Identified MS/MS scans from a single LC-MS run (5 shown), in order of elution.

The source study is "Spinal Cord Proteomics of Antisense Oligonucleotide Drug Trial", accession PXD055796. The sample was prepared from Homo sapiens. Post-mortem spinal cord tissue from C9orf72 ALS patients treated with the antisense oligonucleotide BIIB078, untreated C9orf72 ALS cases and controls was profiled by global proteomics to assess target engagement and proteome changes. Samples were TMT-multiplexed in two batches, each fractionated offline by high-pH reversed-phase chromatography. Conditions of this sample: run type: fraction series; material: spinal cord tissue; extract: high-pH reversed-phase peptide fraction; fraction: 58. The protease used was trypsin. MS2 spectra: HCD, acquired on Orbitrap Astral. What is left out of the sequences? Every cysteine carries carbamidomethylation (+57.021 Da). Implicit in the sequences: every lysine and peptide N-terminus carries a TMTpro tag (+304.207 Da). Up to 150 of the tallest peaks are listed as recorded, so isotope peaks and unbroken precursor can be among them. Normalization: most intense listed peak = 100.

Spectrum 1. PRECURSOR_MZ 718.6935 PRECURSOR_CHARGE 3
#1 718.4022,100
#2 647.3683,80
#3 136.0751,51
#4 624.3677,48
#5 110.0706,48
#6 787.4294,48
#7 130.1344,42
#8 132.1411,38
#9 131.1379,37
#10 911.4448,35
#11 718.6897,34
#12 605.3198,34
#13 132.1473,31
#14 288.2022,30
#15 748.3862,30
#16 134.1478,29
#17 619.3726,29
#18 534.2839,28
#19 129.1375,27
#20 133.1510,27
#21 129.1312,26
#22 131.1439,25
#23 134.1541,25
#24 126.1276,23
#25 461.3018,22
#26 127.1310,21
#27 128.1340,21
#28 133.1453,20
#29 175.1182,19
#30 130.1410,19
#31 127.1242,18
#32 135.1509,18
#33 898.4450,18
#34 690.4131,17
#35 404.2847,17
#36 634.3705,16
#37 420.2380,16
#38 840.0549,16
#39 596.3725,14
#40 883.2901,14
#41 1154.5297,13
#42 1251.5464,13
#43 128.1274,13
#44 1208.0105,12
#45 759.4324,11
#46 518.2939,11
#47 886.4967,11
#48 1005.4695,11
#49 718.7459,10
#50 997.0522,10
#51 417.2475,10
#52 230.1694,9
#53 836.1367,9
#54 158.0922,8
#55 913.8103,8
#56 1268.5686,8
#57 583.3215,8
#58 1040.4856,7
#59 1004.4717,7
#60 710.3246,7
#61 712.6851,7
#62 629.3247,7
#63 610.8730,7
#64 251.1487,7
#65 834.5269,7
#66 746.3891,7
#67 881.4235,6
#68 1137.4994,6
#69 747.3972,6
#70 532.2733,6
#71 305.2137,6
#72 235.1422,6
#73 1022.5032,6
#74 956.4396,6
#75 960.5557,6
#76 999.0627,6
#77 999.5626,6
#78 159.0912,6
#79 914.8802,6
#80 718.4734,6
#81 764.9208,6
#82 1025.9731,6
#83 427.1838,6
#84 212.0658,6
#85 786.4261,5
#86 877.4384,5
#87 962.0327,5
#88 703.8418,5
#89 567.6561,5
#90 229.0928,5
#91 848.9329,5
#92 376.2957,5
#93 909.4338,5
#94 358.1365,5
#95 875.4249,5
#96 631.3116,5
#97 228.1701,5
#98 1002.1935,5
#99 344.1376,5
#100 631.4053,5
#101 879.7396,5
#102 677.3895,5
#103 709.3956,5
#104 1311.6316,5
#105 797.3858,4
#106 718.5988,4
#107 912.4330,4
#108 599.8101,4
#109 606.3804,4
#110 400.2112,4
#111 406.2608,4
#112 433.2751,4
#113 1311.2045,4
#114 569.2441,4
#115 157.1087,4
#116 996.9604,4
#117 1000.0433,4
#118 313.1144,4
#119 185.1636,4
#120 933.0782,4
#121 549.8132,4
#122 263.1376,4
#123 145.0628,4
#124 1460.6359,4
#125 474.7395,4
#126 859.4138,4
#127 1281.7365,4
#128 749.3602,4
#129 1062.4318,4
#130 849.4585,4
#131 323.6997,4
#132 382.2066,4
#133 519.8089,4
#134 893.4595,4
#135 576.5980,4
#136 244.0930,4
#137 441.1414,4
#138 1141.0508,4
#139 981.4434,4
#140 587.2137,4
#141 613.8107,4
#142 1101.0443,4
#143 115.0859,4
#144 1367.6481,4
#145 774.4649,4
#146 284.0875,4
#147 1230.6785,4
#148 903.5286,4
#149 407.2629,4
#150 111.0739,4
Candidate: VGYYVNNEYTETELR (99%)
Chemical formula: C90[13C]7H145N21[15N]2O32; Theoretical neutral mass: 2153.0602 Da; Mass error: -0.7 ppm; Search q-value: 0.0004; Organism: Homo sapiens; Observed mass: 2153.059 Da
What each peak is: 126.13 [reporter ion], 127.12 [reporter ion], 127.13 [reporter ion], 128.13 [reporter ion], 128.13 [reporter ion], 129.13 [reporter ion], 129.14 [reporter ion], 130.13 [reporter ion], 130.14 [reporter ion], 131.14 [reporter ion], 131.14 [reporter ion], 132.14 [reporter ion], 132.15 [reporter ion], 133.15 [reporter ion], 133.15 [reporter ion], 134.15 [reporter ion], 134.15 [reporter ion], 135.15 [reporter ion], 136.08 [imm Y], 157.11 [y1-H2O+], 158.09 [y1-NH3+], 175.12 [y1+], 288.20 [y2+], 305.21 [tag ion], 358.14 [int(NNE)], 404.28 [b1+], 417.25 [y3+], 461.30 [b2+], 518.29 [y4+], 596.37 [a3+], 624.37 [b3+], 629.32 [y5-H2O+], 712.69 [prec-H2O+++], 718.69 [prec+++], 748.39 [y6+], 759.43 [a4+], 787.43 [b4+], 886.50 [b5+], 911.44 [y7+], 1040.49 [y8+], 1137.50 [y9-NH3+], 1154.53 [y9+], 1251.55 [y10-NH3+], 1268.57 [y10+], 1367.65 [y11+]

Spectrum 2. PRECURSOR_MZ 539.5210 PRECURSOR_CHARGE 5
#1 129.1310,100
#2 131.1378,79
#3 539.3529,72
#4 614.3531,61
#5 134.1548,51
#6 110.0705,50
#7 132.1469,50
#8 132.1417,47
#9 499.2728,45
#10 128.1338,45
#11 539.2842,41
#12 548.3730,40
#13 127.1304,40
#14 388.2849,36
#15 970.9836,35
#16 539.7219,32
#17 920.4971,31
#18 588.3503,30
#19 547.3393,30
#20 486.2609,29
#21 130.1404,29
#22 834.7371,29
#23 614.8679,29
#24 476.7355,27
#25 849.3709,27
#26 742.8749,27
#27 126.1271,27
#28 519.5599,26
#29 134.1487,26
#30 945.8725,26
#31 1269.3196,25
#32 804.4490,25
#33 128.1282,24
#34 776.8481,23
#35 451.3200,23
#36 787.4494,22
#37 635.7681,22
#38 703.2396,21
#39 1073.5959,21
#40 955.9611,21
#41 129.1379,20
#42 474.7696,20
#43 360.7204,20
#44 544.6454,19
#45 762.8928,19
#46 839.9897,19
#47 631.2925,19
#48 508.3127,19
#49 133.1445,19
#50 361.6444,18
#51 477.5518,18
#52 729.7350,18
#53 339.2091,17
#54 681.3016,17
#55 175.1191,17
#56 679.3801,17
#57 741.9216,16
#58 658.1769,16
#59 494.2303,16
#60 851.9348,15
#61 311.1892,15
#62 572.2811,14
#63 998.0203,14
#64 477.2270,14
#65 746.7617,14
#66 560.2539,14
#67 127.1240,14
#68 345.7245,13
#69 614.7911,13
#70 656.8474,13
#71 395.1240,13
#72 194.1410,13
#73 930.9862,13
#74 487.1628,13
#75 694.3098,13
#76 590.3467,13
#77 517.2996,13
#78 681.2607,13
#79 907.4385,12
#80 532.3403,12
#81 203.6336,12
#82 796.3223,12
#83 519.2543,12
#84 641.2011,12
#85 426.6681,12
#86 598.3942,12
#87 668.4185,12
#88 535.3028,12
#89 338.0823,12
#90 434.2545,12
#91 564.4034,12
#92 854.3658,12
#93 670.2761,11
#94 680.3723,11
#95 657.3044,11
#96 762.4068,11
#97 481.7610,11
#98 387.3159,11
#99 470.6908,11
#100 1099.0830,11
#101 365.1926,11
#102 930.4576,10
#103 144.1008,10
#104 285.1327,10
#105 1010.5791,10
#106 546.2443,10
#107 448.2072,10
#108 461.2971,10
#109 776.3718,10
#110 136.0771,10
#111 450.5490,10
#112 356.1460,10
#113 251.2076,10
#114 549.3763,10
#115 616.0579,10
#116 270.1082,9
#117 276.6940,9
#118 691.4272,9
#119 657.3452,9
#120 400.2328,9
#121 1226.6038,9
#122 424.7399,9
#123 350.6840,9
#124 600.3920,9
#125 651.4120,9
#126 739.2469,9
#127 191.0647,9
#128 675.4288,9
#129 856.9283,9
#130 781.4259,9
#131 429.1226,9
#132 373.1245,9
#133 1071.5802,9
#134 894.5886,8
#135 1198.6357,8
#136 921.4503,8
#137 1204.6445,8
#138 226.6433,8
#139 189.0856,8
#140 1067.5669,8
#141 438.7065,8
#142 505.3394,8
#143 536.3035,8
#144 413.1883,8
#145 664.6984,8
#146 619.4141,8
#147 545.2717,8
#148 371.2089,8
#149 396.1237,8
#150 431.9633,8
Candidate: FKMPDMHFKAPK (98%)
Chemical formula: C101[13C]28H205N21[15N]8O27S2; Theoretical neutral mass: 2692.5703 Da; Mass error: -0.6 ppm; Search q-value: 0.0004; Organism: Homo sapiens; Observed mass: 2692.569 Da
What each peak is: 110.07 [imm H], 126.13 [reporter ion], 127.12 [reporter ion], 127.13 [reporter ion], 128.13 [reporter ion], 128.13 [reporter ion], 129.13 [reporter ion], 129.14 [reporter ion], 130.14 [reporter ion], 131.14 [reporter ion], 132.14 [reporter ion], 132.15 [reporter ion], 133.14 [reporter ion], 134.15 [reporter ion], 134.15 [reporter ion], 451.32 [y1+], 499.27 [b7+++], 508.31 [b3++], 548.37 [y2+], 549.38 [y2+ isotope], 614.35 [b5++], 619.41 [y3+], 668.42 [y6++], 839.99 [y9++], 1073.60 [b10++]

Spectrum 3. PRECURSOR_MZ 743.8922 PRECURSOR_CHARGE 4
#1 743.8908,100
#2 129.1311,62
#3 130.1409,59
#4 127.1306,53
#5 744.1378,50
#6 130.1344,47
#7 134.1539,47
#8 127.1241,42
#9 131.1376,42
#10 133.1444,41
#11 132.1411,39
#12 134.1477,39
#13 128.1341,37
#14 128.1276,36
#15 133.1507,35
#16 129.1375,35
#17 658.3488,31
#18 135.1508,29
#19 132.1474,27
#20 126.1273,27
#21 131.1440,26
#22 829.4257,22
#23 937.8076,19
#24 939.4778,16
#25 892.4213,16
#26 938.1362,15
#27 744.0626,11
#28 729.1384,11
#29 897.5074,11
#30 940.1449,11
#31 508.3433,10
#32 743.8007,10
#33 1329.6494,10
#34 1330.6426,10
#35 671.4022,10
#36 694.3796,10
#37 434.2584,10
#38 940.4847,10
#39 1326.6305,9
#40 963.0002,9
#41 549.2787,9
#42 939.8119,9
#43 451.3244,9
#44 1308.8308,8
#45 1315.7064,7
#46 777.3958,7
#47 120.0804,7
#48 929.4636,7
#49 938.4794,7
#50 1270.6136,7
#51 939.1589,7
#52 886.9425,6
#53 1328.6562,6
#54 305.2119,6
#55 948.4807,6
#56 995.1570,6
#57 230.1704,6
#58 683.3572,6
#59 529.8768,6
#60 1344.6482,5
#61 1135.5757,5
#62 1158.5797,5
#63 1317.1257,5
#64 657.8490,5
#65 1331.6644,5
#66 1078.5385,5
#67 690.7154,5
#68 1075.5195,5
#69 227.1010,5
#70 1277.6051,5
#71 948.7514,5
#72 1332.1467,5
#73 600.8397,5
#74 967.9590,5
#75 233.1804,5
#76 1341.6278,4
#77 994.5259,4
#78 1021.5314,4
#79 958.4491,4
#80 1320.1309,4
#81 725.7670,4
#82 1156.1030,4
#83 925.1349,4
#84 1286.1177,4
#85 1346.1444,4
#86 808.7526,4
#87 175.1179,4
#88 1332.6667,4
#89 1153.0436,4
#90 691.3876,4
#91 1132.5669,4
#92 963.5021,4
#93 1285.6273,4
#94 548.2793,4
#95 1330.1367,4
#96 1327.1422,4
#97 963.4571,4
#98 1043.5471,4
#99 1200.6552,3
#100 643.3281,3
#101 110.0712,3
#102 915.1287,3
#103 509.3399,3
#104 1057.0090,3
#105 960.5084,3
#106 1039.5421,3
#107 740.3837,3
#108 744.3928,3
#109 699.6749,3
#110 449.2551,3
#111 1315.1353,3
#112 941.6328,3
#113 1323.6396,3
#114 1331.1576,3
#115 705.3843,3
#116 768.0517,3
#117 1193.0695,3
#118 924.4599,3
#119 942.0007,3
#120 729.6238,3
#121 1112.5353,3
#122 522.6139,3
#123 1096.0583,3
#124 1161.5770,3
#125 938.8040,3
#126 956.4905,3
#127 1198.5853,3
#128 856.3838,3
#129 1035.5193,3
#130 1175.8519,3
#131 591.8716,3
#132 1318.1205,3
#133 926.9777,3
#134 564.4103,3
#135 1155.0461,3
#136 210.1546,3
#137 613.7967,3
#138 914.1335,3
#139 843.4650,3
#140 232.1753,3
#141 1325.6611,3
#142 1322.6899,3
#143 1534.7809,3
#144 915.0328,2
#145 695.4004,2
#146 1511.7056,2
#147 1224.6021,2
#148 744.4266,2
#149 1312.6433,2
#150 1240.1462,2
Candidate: EDLDDAFKDDRFPEYGK (99%)
Chemical formula: C115[13C]21H205N25[15N]6O42; Theoretical neutral mass: 2971.5385 Da; Mass error: +0.4 ppm; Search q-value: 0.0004; Organism: Homo sapiens; Observed mass: 2971.540 Da
What each peak is: 120.08 [imm F], 126.13 [reporter ion], 127.12 [reporter ion], 127.13 [reporter ion], 128.13 [reporter ion], 128.13 [reporter ion], 129.13 [reporter ion], 129.14 [reporter ion], 130.13 [reporter ion], 130.14 [reporter ion], 131.14 [reporter ion], 131.14 [reporter ion], 132.14 [reporter ion], 132.15 [reporter ion], 133.14 [reporter ion], 133.15 [reporter ion], 134.15 [reporter ion], 134.15 [reporter ion], 135.15 [reporter ion], 305.21 [tag ion], 434.26 [b1+], 449.26 [y5++], 451.32 [y1+], 508.34 [y2+], 549.28 [b2+], 600.84 [y7++], 658.35 [y8++], 671.40 [y3+], 694.38 [y12+++], 695.40 [int(FKD)], 743.89 [prec++++], 744.14 [prec++++ isotope], 744.39 [prec++++ 2nd isotope], 768.05 [b14+++], 777.40 [b4+], 808.75 [y15+++], 829.43 [b9++], 886.94 [b10++], 892.42 [b5+], 897.51 [y5+], 956.49 [b11-NH3++], 963.46 [b6+], 1078.54 [b13-NH3++], 1156.10 [y14++], 1200.66 [y7+], 1224.60 [b15-NH3++], 1315.71 [y8+]

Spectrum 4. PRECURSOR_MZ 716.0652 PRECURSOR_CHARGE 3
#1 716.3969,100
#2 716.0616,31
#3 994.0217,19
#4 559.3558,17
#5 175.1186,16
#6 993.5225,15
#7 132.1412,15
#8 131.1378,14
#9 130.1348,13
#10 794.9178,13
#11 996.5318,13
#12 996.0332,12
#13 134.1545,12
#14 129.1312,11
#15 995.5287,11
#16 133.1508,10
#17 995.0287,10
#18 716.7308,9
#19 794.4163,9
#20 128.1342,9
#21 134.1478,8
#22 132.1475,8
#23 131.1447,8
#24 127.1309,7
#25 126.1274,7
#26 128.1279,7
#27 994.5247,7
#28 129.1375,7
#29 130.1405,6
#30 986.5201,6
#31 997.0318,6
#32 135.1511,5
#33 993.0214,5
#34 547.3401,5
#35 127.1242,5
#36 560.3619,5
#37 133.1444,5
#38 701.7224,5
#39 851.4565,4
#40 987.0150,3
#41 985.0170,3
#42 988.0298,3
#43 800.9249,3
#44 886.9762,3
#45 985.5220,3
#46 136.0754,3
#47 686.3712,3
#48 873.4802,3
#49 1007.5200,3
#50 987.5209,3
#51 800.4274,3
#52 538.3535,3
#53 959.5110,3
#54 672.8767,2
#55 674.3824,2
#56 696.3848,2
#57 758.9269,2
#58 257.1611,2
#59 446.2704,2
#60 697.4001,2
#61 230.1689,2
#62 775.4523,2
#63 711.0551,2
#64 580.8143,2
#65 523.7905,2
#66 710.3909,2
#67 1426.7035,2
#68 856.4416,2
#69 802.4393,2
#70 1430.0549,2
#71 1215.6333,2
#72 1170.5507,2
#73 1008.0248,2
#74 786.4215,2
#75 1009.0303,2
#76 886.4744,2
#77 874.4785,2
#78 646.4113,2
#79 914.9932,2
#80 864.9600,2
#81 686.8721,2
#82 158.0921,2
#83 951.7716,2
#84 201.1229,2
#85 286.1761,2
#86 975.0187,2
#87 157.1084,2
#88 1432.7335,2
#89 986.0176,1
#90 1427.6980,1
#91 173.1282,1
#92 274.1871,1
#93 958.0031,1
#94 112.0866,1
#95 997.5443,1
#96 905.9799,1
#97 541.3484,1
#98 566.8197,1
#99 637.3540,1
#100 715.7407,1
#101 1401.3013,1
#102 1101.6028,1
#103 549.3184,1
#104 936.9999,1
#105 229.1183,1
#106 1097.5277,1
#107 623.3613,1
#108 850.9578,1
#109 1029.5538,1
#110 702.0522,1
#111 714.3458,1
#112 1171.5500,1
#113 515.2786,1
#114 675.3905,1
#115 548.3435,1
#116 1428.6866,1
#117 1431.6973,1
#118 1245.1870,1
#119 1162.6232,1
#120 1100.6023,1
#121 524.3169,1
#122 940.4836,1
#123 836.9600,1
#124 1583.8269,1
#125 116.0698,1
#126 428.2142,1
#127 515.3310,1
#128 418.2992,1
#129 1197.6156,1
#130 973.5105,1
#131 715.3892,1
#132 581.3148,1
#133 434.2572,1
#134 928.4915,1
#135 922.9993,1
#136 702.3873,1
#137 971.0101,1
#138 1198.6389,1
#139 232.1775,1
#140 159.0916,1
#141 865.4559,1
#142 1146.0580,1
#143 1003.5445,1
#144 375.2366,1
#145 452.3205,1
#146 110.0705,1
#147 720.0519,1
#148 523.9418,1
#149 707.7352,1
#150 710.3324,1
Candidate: LEVERDNLAQDLATVR (99%)
Chemical formula: C85[13C]7H157N25[15N]2O31; Theoretical neutral mass: 2145.1714 Da; Mass error: +1.1 ppm; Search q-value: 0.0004; Organism: Homo sapiens; Observed mass: 2145.174 Da
What each peak is: 112.09 [imm R-NH3], 126.13 [reporter ion], 127.12 [reporter ion], 127.13 [reporter ion], 128.13 [reporter ion], 128.13 [reporter ion], 129.13 [reporter ion], 129.14 [reporter ion], 130.13 [reporter ion], 130.14 [reporter ion], 131.14 [reporter ion], 131.14 [reporter ion], 132.14 [reporter ion], 132.15 [reporter ion], 133.14 [reporter ion], 133.15 [reporter ion], 134.15 [reporter ion], 134.15 [reporter ion], 135.15 [reporter ion], 157.11 [y1-H2O+], 158.09 [y1-NH3+], 173.13 [int(TV-CO)], 175.12 [y1+], 201.12 [int(TV)], 229.12 [int(EV)], 257.16 [y2-NH3+], 274.19 [y2+], 286.18 [int(LAT)], 375.24 [y3+], 418.30 [b1+], 428.21 [int(LAQD)], 446.27 [y4+], 515.28 [b6-NH3++], 523.79 [b6++], 541.35 [y5-H2O+], 547.34 [b2+], 548.34 [b2+ isotope], 559.36 [y5+], 560.36 [y5+ isotope], 580.81 [b7++], 581.31 [b7++ isotope], 637.35 [b8++], 646.41 [b3+], 672.88 [b9++], 674.38 [y6+], 675.39 [y6+ isotope], 686.37 [y12++], 686.87 [y12++ isotope], 710.39 [prec-NH3+++], 716.06 [prec+++], 775.45 [b4+], 794.42 [b11++], 794.92 [b11++ isotope], 800.43 [y14++], 800.92 [y14++ isotope], 802.44 [y7+], 850.96 [b12++], 856.44 [y8-NH3+], 873.48 [y8+], 874.48 [y8+ isotope], 886.47 [b13++], 886.98 [b13++ isotope], 928.49 [b14-NH3++], 937.00 [b14++], 1029.55 [b6-NH3+], 1100.60 [y10+], 1101.60 [y10+ isotope], 1197.62 [y11-H2O+], 1215.63 [y11+]

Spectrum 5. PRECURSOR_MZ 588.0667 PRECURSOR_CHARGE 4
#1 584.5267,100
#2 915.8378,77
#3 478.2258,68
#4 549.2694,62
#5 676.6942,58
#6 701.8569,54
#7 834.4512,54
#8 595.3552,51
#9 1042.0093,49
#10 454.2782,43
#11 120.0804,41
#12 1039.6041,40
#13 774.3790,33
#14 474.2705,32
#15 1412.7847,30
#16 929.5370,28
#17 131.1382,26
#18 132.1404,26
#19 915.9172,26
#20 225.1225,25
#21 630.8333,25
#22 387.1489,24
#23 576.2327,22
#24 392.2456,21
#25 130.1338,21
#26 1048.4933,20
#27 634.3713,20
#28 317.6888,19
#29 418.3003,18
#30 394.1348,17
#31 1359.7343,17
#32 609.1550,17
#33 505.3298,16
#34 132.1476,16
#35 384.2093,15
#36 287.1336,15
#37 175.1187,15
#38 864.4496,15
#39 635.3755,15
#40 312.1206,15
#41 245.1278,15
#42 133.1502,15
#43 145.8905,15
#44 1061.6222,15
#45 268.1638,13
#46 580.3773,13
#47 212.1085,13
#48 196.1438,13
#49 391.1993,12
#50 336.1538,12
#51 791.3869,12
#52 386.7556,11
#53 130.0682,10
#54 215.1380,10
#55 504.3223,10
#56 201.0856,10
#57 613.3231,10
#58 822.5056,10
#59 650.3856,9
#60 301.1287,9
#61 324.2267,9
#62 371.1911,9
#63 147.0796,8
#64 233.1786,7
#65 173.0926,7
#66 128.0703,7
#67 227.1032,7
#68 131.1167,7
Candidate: SLEAEILQLQEELASSER (99%)
Chemical formula: C94[13C]7H170N24[15N]2O37; Theoretical neutral mass: 2348.2396 Da; Mass error: -0.8 ppm; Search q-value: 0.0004; Organism: Homo sapiens; Observed mass: 2348.238 Da
What each peak is: 130.13 [reporter ion], 131.14 [reporter ion], 132.14 [reporter ion], 132.15 [reporter ion], 133.15 [reporter ion], 175.12 [y1+], 287.13 [y2-NH3+], 371.19 [int(LQE)], 387.15 [int(QEE)], 392.25 [b1+], 478.23 [y4+], 505.33 [b2+], 634.37 [b3+], 635.38 [b3+ isotope], 701.86 [y12++], 791.39 [y7+], 834.45 [b5+], 1048.49 [y9+], 1412.78 [b10-NH3+]